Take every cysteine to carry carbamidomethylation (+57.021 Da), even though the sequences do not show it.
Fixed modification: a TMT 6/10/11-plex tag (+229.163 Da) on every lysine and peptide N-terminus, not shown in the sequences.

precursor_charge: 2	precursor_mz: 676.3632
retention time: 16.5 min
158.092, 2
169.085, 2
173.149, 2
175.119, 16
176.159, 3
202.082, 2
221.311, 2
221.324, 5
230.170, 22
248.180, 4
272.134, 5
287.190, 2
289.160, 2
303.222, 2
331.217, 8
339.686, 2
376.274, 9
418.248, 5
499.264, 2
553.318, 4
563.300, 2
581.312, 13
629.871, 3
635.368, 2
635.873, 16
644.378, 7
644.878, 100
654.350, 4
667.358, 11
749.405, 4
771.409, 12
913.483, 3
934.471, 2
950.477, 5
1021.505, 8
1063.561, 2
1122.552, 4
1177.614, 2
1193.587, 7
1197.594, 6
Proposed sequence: TSYPASNLNR - confident, 99%
Chemical formula: C55[13C]4H95N16[15N]O19
Calculated monoisotopic mass: 1350.7095 Da
Precursor error: +1.8 ppm
Explained intensity: 41%
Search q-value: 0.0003
Species: Oceanidesulfovibrio marinus
Residues the ladder does not order: P4-A5, S6-N7
Peaks accounted for:
- y1-NH3, 158.092
- y1, 175.119
- cleaved tag, 230.170
- y2-NH3, 272.134
- y2, 289.160
- a1, 303.222
- b1, 331.217
- b2, 418.248
- y4-NH3, 499.264
- a3, 553.318
- b3-H2O, 563.300
- b3, 581.312
- precursor-H2O(2+), 667.358
- b5, 749.405
- y7, 771.409
- y8, 934.471
- b7, 950.477
- y9, 1021.505
- b8, 1063.561
- b9, 1177.614

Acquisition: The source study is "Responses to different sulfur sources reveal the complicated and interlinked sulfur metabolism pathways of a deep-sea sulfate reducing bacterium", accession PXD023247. Sample source (organism): Oceanidesulfovibrio marinus. A sulfate-reducing bacterium isolated from deep-sea cold seep sediment was grown in sulfate-reducing medium with different added sulfur sources (sulfate, thiosulfate, sulfite, sulfide) or incubated in situ at a cold seep versus the laboratory, and its proteome was compared by TMT-labelled quantitative proteomics. The runs are high-pH reverse-phase fractions of a pooled TMT-labelled peptide mixture. Sample conditions: run type: fraction series; strain: CS1; material: cells. The sample was digested using trypsin. These are HCD spectra acquired on Q Exactive Plus.